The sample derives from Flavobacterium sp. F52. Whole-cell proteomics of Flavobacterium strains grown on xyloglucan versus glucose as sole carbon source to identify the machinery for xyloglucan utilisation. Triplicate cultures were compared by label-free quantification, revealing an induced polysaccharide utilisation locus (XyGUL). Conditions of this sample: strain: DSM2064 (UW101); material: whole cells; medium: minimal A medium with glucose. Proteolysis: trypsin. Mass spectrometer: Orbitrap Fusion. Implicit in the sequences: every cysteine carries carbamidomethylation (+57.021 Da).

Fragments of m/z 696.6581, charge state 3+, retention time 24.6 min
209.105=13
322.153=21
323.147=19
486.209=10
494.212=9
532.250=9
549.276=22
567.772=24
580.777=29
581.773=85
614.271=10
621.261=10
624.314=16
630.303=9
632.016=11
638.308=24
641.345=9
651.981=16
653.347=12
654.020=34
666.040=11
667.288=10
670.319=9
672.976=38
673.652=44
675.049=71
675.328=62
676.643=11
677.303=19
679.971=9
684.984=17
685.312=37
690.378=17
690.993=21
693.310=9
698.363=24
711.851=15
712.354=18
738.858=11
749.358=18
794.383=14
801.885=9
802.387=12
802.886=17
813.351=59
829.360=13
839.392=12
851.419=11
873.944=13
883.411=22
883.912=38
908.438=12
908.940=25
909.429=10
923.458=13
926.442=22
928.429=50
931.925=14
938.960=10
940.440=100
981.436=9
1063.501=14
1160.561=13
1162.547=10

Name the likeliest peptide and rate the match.
AHNYQTNVPHIFTAGDM[Oxidation]R
Probability: 99%
Close rivals: none found

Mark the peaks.
y2 at 322.153; y4 at 494.212; y7 at 813.351; y8 at 926.442; y9 at 1063.501; y9(2+) at 532.250; y10 at 1160.561; y10(2+) at 580.777; y11(2+) at 630.303; y14(2+) at 801.885; y15(2+) at 883.411; y16(2+) at 940.440; b2 at 209.105; b3 at 323.147; b4 at 486.209; b5 at 614.271; b7 at 829.360; b8 at 928.429; b10 at 1162.547; b10(2+) at 581.773; b11(2+) at 638.308; b12(2+) at 711.851; b16(2+) at 883.912; y7-64 at 749.358; y8-18 at 908.438; y8-17 at 909.429; y15-64(2+) at 851.419; y16-17(2+) at 931.925; precursor-64(3+) at 675.328; precursor-17(3+) at 690.993; b12(2+) M+1 at 712.354; y14(2+) M+1 at 802.387; y14(2+) M+2 at 802.886